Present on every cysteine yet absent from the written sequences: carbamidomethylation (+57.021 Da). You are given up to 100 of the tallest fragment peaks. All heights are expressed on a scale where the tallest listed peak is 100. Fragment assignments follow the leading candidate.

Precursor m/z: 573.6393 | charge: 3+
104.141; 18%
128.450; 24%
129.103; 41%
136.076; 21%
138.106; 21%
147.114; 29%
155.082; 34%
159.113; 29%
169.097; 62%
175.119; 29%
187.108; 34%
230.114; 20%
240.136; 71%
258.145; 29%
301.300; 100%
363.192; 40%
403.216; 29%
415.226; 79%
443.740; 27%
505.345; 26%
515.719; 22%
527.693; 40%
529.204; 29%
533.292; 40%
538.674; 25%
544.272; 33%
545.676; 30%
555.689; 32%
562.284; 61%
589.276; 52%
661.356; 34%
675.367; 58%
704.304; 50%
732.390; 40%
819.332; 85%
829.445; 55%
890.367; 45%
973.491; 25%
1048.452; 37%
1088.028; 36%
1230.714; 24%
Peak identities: y1 +K (147.114) | y3 +SE (363.192) | y5 +GL (533.292) | y6 +Q (661.356) | y7 +A (732.390) | y8 +P (829.445) | y8²⁺ (415.226) | y9²⁺ +G (443.740) | y10 +S (973.491) | b6 (562.284) | b7 +L (675.367) | y1-H2O (129.103) | y2-H2O (258.145) | b6-H2O (544.272)
Suggested sequence: KSSSATLASGPAQGLSEK (firm, 99%)
Formula: C71H123N21O28
Share of listed intensity explained: 36%
Bonds covered: 10 of 17
Protein match: HHIP-like protein 2 (HHIPL2, Q6UWX4)
Position in protein: 646-663
Neutral mass: 1717.896 Da
Order taken from the database: K1-T6, G14-L15, S16-E17

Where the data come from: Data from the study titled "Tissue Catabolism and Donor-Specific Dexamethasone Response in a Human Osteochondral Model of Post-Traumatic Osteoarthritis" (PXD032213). The biological material was derived from Homo sapiens. Sample conditions: material: articular cartilage; clinical group: normal (Collins grade 0-1); treatment: no treatment; time: 21 days culture; medium: low-glucose phenol red-free DMEM. Peptides were produced with trypsin as the protease. The instrument was Q Exactive HF-X, and the fragmentation method was HCD.